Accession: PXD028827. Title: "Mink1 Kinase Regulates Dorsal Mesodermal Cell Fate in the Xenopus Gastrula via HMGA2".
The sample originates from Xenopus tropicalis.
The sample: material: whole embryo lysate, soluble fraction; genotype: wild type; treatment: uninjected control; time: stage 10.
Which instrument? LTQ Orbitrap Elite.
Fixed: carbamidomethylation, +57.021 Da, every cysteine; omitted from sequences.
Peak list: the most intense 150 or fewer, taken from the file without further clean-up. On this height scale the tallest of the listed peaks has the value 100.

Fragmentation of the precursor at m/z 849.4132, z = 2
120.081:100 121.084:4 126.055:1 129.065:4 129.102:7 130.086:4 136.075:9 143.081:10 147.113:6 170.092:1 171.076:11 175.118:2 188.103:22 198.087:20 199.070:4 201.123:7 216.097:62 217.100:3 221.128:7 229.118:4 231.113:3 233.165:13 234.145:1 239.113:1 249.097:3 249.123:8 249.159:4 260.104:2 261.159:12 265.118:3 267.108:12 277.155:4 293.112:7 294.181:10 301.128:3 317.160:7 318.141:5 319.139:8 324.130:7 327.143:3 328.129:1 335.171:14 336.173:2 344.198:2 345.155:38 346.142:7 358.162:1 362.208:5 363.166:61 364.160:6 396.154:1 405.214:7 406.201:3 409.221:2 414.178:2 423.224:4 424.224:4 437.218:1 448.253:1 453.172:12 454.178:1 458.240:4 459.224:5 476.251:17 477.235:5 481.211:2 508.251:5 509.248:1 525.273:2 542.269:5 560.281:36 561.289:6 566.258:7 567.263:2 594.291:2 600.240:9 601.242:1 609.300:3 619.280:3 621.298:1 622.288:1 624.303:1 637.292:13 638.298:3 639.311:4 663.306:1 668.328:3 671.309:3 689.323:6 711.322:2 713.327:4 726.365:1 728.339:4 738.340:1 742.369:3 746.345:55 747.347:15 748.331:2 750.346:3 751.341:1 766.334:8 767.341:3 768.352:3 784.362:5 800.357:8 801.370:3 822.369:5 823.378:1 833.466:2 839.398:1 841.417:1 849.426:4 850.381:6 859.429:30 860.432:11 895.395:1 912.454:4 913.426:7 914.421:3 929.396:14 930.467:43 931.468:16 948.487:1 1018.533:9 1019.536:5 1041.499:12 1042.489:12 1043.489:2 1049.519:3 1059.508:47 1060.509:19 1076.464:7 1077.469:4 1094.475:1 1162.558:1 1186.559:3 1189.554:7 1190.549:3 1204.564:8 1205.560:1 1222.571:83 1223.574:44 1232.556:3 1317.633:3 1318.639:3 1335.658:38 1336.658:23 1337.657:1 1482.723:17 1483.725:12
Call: NTFLYQ(deam)AIGEHEFK
Confidence: very strong
Modified residues: deamidation on Q6
Monoisotopic mass: 1696.8097 Da
Mass error: +1.3 ppm
Bond coverage: 12 of 13
Observed mass: 1696.812 Da
Order taken from the database: N1-T2
Interpreted peaks: 120.081 is F immonium, 1222.571 is y10, 216.097 is b2, 363.166 is b3, 746.345 is y6, 1059.508 is y9, 1223.574 is y10 isotope, 930.467 is y8, 1335.658 is y11, 345.155 is b3-H2O, 560.281 is y4, 859.429 is y7, 1336.658 is y11 isotope, 188.103 is a2, 198.087 is b2-H2O, 1060.509 is y9 isotope, 476.251 is b4, 1482.723 is y12, 931.468 is y8 isotope, 747.347 is y6 isotope, 335.171 is a3, 233.165 is FL-CO internal, 261.159 is FL internal, 1041.499 is y9-H2O, 1483.725 is y12 isotope, 267.108 is EH internal, 453.172 is GEHE internal, 1042.489 is y9-NH3, 860.432 is y7 isotope, 294.181 is y2, 136.075 is Y immonium, 1204.564 is y10-H2O, 249.123 is TF internal, 293.112 is YQ(deam) internal, 405.214 is y3-H2O, 129.102 is y1-H2O, 346.142 is b3-NH3, 221.128 is TF-CO internal, 324.130 is GEH internal, 689.323 is y5, 147.113 is y1, 561.289 is y4 isotope, 459.224 is b4-NH3, 542.269 is y4-H2O, 477.235 is LYQ(deam)A internal, 822.369 is b7-NH3, 362.208 is TFL internal, 121.084 is F immonium isotope, 912.454 is y8-H2O, 277.155 is y2-NH3, 199.070 is b2-NH3, 639.311 is b5, 424.224 is FLY internal, 458.240 is b4-H2O, 423.224 is y3, 130.086 is y1-NH3, 728.339 is y6-H2O, 406.201 is y3-NH3, 1317.633 is y11-H2O, 668.328 is y11++, 265.118 is YQ(deam)-CO internal, 671.309 is y5-H2O, 231.113 is TF-H2O internal, 217.100 is b2 isotope, 1318.639 is y11-H2O isotope, 249.097 is EH-H2O internal, 750.346 is b6-H2O, 1043.489 is y9-NH3 isotope, 336.173 is a3 isotope, 344.198 is TFL-H2O internal, 525.273 is TFLY internal, 414.178 is HEF internal, 454.178 is GEHE internal isotope, 1337.657 is y11 2nd isotope, 239.113 is EH-CO internal, 841.417 is y7-H2O, 396.154 is EHE internal, 448.253 is a4, 1205.560 is y10-H2O isotope, 823.378 is b7-NH3 isotope, 751.341 is b6-H2O isotope, 839.398 is b7, 437.218 is IGEH internal, 621.298 is b5-H2O, 622.288 is b5-NH3